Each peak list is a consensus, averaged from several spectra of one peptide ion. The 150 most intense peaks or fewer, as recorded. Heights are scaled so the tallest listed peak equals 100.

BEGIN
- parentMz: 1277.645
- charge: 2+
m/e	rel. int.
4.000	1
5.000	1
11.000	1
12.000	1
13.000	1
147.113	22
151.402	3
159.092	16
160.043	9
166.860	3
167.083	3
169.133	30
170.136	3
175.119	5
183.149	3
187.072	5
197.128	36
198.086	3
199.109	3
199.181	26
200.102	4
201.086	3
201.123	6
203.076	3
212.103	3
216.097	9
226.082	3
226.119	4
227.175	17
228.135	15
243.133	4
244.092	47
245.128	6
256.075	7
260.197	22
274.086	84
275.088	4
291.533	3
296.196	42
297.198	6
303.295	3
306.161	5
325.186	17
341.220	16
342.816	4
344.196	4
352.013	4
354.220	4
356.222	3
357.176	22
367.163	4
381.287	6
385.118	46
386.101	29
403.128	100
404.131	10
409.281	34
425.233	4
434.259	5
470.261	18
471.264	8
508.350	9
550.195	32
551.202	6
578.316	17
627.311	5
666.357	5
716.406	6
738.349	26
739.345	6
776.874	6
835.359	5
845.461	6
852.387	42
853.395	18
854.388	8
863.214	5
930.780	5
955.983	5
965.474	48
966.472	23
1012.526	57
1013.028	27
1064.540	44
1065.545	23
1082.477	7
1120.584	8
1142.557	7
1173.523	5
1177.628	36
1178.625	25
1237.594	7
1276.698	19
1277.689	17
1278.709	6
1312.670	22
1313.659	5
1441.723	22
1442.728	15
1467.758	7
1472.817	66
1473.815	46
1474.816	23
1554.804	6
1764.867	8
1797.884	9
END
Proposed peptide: M(ox)RKEMNEFPVVLVINC(cam)GSSSIK (moderate) or MRKEM(ox)NEFPVVLVINC(cam)GSSSIK (very weak)
The site of the modification is ambiguous.
Fragment matches, assuming the first: 147.11 y1; 260.20 y2; 296.20 PVV internal; 297.20 PVV internal isotope; 344.20 FPV internal; 409.28 PVVL internal; 434.26 y4; 508.35 PVVLV internal; 578.32 y6; 738.35 y7; 739.35 y7 isotope; 835.36 y8-NH3; 852.39 y8; 853.40 y8 isotope; 854.39 y8 2nd isotope; 965.47 y9; 966.47 y9 isotope; 1064.54 y10; 1065.55 y10 isotope; 1082.48 b8; 1177.63 y11; 1178.63 y11 isotope; 1313.66 b11-CH4SO; 1472.82 y14; 1473.82 y14 isotope; 1474.82 y14 2nd isotope

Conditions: Sample species: Escherichia coli. Fragmentation type: HCD.